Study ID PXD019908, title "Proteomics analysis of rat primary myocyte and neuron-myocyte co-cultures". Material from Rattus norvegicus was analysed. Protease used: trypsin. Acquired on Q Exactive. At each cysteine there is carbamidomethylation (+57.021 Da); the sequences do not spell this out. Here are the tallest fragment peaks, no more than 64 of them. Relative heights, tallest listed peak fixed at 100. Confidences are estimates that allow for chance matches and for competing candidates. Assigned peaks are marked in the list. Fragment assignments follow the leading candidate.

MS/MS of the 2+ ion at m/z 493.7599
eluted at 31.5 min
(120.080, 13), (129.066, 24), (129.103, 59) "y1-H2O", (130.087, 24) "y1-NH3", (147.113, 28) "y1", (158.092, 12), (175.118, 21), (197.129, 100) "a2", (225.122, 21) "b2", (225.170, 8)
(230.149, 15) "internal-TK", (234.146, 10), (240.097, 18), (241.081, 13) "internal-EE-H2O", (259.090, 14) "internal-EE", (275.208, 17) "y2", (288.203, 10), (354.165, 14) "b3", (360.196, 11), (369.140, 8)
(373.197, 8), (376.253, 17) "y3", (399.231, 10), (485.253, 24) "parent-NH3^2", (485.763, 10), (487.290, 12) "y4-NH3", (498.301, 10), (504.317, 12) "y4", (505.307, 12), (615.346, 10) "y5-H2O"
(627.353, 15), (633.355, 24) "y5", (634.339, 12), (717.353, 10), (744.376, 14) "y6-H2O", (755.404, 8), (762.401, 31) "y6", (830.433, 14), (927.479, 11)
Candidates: {"(-17.03)-QIEEQTKK": "secure"}
Mods: cyclisation to pyroglutamate on the N-terminus; Elemental formula: C42H71N11O16; Monoisotopic mass: 985.5080 Da; Precursor mass error: -2.8 ppm; Share of listed intensity explained: 64%; Bond coverage: 6 of 7; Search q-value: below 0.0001; Taxon: Rattus norvegicus; Order not shown by the fragments: Q1-I2
Another precursor seems to contribute: RLEVEQGR, charge 2, m/z 493.77; its peaks: 175.118 = y1, 360.196 = y3, 498.301 = b4, 717.353 = y6, 755.404 = b6, 830.433 = y7